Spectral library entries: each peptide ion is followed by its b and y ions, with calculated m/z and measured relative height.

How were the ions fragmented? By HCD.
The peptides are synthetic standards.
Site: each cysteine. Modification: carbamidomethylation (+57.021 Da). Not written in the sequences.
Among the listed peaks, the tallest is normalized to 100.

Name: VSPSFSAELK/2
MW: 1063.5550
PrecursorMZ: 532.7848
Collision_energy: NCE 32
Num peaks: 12
147.113 6 y1
187.108 15 b2
260.197 13 y2
389.239 2 y3
439.735 100 y8++
460.277 3 y4
483.251 6 y9++
547.309 12 y5
694.377 23 y6
781.409 38 y7
878.462 32 y8
965.494 5 y9

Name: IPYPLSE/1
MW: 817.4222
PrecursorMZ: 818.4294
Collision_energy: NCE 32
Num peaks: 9
211.144 61 b2
235.092 12 y2
348.177 5 y3
374.207 16 b3
445.229 100 y4
471.260 16 b4
584.344 5 b5
608.293 15 y5
705.345 22 y6

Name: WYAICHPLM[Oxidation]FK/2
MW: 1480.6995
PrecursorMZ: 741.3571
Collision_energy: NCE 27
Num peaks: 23
147.113 14 y1
294.181 24 y2
350.150 71 b2
421.187 95 b3
441.217 18 y3
474.725 14 y7++
531.267 16 y8++
534.271 10 b4
554.301 8 y4
566.786 86 y9++
648.317 47 y10++
651.353 78 y5
694.302 3 b5
788.412 36 y6
831.361 24 b6
928.413 3 b7
948.443 86 y7
1041.497 8 b8
1061.527 46 y8
1132.564 100 y9
1188.533 12 b9
1295.628 20 y10
1335.601 8 b10

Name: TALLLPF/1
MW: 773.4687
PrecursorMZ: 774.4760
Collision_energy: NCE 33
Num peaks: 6
173.092 10 b2
263.139 54 y2
286.176 100 b3
376.223 9 y3
399.260 77 b4
512.344 11 b5

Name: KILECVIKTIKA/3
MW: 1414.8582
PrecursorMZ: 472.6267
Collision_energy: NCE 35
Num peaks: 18
218.150 100 y2
242.186 59 b2
280.692 6 y5++
331.234 18 y3
355.270 12 b3
432.282 29 y4
466.784 24 y8++
484.313 24 b4
531.305 18 y9++
543.323 18 b9++
560.377 47 y5
587.847 41 y10++
644.344 24 b5
673.461 29 y6
743.412 24 b6
772.529 12 y7
856.496 12 b7
932.560 18 y8

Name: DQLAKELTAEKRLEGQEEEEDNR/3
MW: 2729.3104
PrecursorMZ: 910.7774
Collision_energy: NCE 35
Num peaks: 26
175.119 10 y1
244.093 100 b2
289.162 75 y2
357.177 35 b3
404.189 6 y3
428.214 7 b4
533.231 5 y4
662.274 4 y5
685.352 6 b6
752.337 2 y12++
791.317 3 y6
798.436 1 b7
816.385 19 y13++
880.906 3 y14++
916.424 7 y15++
920.359 2 y7
966.948 14 y16++
1023.490 20 y17++
1088.012 27 y18++
1105.439 6 y9
1152.059 19 y19++
1187.578 19 y20++
1221.585 1 b21++
1234.482 2 y10
1244.120 5 y21++
1347.566 2 y11

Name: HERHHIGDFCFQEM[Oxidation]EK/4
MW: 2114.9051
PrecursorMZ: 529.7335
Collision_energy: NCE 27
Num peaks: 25
147.113 4 y1
267.109 3 b2
276.155 2 y2
328.158 10 b8+++
340.650 2 y5++
349.168 4 b5++
377.181 5 b9+++
405.710 10 b6++
414.184 8 y6++
423.191 10 y3
430.525 6 b10+++
434.220 4 b7++
491.734 77 b8++
494.199 2 y7++
522.234 1 b12+++
552.233 45 y4
560.269 4 b4
565.268 100 b9++
645.283 100 b10++
680.292 40 y5
697.328 4 b5
718.817 18 b11++
782.847 5 b12++
827.360 35 y6
847.359 3 y13++

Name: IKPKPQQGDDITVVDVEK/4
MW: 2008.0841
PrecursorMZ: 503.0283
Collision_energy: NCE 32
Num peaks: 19
147.113 13 y1
242.186 37 b2
276.155 21 y2
295.163 6 y5++
344.697 4 y6++
375.224 24 y3
395.221 3 y7++
441.242 2 b12+++
467.334 1 b4
490.251 52 y4
496.780 5 b9++
554.293 58 b10++
589.319 100 y5
610.835 11 b11++
661.359 9 b12++
688.388 53 y6
710.893 1 b13++
789.435 33 y7
1107.579 8 b10

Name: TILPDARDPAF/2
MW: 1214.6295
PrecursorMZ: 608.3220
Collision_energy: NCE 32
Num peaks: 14
166.086 16 y1
215.139 68 b2
237.123 1 y2
328.223 5 b3
334.176 5 y3
444.714 33 y8++
501.256 4 y9++
605.304 2 y5
676.341 59 y6
791.368 17 y7
882.468 1 b8
888.421 100 y8
1001.505 28 y9
1050.558 2 b10

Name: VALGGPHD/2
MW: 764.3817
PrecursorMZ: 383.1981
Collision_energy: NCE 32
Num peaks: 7
171.113 56 b2
271.104 38 y2
368.156 51 y3
425.178 24 y4
482.199 100 y5
595.283 73 y6
666.321 53 y7

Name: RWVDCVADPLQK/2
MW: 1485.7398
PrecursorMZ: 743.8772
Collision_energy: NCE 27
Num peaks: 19
147.113 7 y1
275.171 13 y2
388.255 3 y3
442.256 2 b3
485.308 88 y4
501.727 3 b8++
550.253 8 b9++
557.283 17 b4
600.335 2 y5
606.795 1 b10++
670.824 1 b11++
671.372 2 y6
717.314 2 b5
816.382 3 b6
887.419 7 b7
930.471 8 y8
1002.446 100 b8
1212.583 13 b10
1340.642 6 b11

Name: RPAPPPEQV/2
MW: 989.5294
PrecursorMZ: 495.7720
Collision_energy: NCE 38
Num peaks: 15
118.086 9 y1
211.629 51 b4++
246.145 5 y2
254.161 23 b2
260.156 32 b5++
308.682 4 b6++
325.198 100 b3
422.251 39 b4
472.240 3 y4
519.304 10 b5
569.293 6 y5
616.357 3 b6
666.346 2 y6
745.399 56 b7
873.458 7 b8